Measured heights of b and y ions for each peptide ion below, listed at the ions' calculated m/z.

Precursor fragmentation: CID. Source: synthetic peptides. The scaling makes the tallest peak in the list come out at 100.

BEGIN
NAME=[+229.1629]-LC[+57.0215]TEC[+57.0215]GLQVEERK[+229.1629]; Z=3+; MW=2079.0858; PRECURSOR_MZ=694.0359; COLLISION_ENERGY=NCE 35
|peak_mz|height|Ion|
|---|---|---|
|266.6920|23|y2++|
|331.2133|44|y3++|
|343.2543|21|b1|
|376.2757|33|y1|
|503.2849|12|b2|
|509.2982|7|y6++|
|532.3768|14|y2|
|565.8402|5|y7++|
|594.3509|19|y8++|
|604.3326|9|b3|
|661.4194|16|y3|
|674.3662|67|y9++|
|733.3752|30|b4|
|738.8875|19|y10++|
|789.4114|26|y11++|
|790.4620|12|y4|
|852.9160|19|b12++|
|869.4267|100|y12++|
|889.5305|7|y5|
|893.4058|7|b5|
|950.4273|33|b6|
|1017.5891|5|y6|
|1063.5114|23|b7|
|1191.5699|12|b8|
|1290.6383|5|b9|
|1419.6809|14|b10|
|1548.7235|9|b11|
END

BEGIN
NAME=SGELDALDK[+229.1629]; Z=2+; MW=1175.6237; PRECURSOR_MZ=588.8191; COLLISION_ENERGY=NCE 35
|peak_mz|height|Ion|
|---|---|---|
|274.1034|8|b3|
|376.2757|41|y1|
|387.1874|8|b4|
|395.7290|1|y5++|
|452.2711|9|y6++|
|491.3027|100|y2|
|502.2144|25|b5|
|516.7924|6|y7++|
|545.3031|18|y8++|
|573.2515|37|b6|
|604.3867|57|y3|
|675.4238|32|y4|
|686.3356|50|b7|
|790.4508|32|y5|
|801.3625|20|b8|
|903.5349|5|y6|
END

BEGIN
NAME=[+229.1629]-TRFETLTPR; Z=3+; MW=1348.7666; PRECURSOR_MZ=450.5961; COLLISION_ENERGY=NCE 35
|peak_mz|height|Ion|
|---|---|---|
|175.1190|23|y1|
|187.1133|6|y3++|
|244.1631|35|b2++|
|272.1717|29|y2|
|294.1792|6|y5++|
|317.6974|13|b3++|
|331.2179|13|b1|
|358.7005|10|y6++|
|373.2194|45|y3|
|382.2186|77|b4++|
|432.2347|58|y7++|
|432.7425|84|b5++|
|486.3035|45|y4|
|487.3190|13|b2|
|489.2845|32|b6++|
|510.2853|10|y8++|
|539.8083|77|b7++|
|587.3511|100|y5|
|588.3347|68|b8++|
|716.3937|13|y6|
|863.4622|6|y7|
|864.4777|6|b5|
END

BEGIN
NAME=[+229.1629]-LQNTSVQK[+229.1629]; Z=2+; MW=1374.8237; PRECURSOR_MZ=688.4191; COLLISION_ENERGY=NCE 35
|peak_mz|height|Ion|
|---|---|---|
|343.2543|75|b1|
|345.7210|5|y4++|
|376.2757|95|y1|
|453.2663|2|y6++|
|471.3128|44|b2|
|504.3343|67|y2|
|517.2956|11|y7++|
|585.3558|49|b3|
|603.4027|32|y3|
|773.4355|46|b5|
|791.4824|56|y5|
|872.5039|52|b6|
|905.5254|62|y6|
|1000.5625|65|b7|
|1033.5840|100|y7|
END

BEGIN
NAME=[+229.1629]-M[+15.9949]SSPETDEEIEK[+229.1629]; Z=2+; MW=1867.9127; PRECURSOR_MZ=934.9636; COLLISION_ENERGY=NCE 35
|peak_mz|height|Ion|
|---|---|---|
|376.2757|25|y1|
|505.3183|25|y2|
|551.2697|25|b3|
|618.4024|25|y3|
|876.4876|100|y5|
|993.4396|50|b7|
|1092.5623|25|y7|
|1318.6576|75|y9|
|1492.7216|25|y11|
|1493.6515|50|b11|
END

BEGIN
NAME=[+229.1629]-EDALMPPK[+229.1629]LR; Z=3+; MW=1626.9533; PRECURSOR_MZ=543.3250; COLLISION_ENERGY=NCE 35
|peak_mz|height|Ion|
|---|---|---|
|175.1190|9|y1|
|288.2030|1|y2|
|359.2128|7|b1|
|371.7605|3|y4++|
|420.2869|63|y5++|
|474.2397|64|b2|
|485.8071|14|y6++|
|545.2769|2|b3|
|577.8677|100|y8++|
|635.3812|24|y9++|
|645.4609|1|y3|
|658.3609|55|b4|
|670.8860|23|b8++|
|727.4281|38|b9++|
|742.5137|16|y4|
|789.4014|38|b5|
|839.5665|37|y5|
|970.6069|5|y6|
END

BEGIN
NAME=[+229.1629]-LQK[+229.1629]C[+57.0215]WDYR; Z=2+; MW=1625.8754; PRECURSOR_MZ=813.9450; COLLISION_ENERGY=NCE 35
|peak_mz|height|Ion|
|---|---|---|
|338.1823|53|y2|
|343.2543|1|b1|
|471.3128|1|b2|
|578.7922|2|y6++|
|587.8440|1|b5++|
|639.2885|2|y4|
|642.8215|2|y7++|
|645.3575|10|b6++|
|726.8891|7|b7++|
|799.3192|7|y5|
|828.5707|2|b3|
|1156.5770|2|y6|
|1174.6807|2|b5|
|1284.6356|3|y7|
|1289.7076|100|b6|
|1452.7710|6|b7|
END

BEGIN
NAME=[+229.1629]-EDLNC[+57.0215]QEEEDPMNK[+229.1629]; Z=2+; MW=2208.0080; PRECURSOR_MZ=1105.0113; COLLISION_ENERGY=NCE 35
|peak_mz|height|Ion|
|---|---|---|
|359.2128|2|b1|
|376.2757|4|y1|
|474.2397|11|b2|
|490.3187|5|y2|
|587.3238|3|b3|
|621.3591|2|y3|
|701.3668|9|b4|
|718.4119|95|y4|
|833.4388|6|y5|
|861.3974|4|b5|
|962.4814|4|y6|
|989.4559|5|b6|
|1118.4985|6|b7|
|1220.5667|1|y8|
|1247.5411|7|b8|
|1348.6252|2|y9|
|1376.5837|10|b9|
|1491.6107|100|b10|
|1508.6559|3|y10|
|1622.6987|3|y11|
|1719.7040|4|b12|
|1735.7828|6|y12|
|1833.7468|3|b13|
|1850.8098|3|y13|
END

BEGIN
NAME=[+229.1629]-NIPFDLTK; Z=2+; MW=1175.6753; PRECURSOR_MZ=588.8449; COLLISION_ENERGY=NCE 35
|peak_mz|height|Ion|
|---|---|---|
|238.6394|1|y4++|
|248.1605|3|y2|
|344.2131|28|b1|
|360.7000|67|y6++|
|361.2445|37|y3|
|417.2420|3|y7++|
|457.2972|32|b2|
|476.2715|1|y4|
|554.3500|2|b3|
|623.3399|2|y5|
|701.4184|2|b4|
|720.3926|41|y6|
|816.4453|100|b5|
|833.4767|78|y7|
|929.5294|4|b6|
END